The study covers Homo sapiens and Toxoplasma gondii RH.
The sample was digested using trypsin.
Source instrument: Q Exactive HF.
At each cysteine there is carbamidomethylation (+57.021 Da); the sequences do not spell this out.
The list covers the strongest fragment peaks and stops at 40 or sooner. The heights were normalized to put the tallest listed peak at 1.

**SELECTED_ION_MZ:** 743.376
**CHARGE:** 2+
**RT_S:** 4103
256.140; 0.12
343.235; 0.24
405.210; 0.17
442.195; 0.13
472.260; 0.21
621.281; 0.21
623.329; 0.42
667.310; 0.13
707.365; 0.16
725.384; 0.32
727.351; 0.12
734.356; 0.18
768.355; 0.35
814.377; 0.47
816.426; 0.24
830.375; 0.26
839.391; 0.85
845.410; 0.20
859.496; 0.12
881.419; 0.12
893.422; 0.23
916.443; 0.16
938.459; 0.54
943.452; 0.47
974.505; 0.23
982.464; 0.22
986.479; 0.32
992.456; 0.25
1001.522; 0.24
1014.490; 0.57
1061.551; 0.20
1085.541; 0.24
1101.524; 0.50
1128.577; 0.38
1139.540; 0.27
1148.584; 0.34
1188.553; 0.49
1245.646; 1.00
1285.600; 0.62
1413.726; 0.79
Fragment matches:
472.260	y4
830.375	y7 +EDN
943.452	y8 +I
1014.490	b10
986.479	a10
734.356	p-H2O++
First choice: VSGDLAIEDNPPMK (prob. 60%)
Observed mass: 1484.737 Da